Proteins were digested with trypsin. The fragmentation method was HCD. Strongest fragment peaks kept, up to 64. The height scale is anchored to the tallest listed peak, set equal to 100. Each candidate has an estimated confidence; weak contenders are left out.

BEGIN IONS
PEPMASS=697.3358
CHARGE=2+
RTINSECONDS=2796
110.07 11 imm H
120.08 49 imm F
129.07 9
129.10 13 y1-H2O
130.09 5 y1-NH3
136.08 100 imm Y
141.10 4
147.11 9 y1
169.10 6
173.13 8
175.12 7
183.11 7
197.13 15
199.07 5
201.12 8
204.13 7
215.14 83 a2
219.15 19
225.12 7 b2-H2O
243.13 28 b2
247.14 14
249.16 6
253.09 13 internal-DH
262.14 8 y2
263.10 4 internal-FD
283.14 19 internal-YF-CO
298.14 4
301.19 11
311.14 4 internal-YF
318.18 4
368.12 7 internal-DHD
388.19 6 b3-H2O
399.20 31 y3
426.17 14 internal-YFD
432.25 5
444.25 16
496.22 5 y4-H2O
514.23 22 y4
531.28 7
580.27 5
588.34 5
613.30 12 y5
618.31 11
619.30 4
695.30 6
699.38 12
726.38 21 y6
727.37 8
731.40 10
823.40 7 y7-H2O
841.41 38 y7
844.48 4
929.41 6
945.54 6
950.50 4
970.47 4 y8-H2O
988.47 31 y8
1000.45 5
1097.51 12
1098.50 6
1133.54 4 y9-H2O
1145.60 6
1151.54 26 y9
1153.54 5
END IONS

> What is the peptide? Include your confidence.
- EIYFDLVDHDK (secure)
Probably mixed in: VFAETLLSSPAEK (2+, m/z 696.37): b2 247.14, b3 318.18, y4 444.25, y5 531.28, y6 618.31, y7 731.40, y8 844.48, y11 1145.60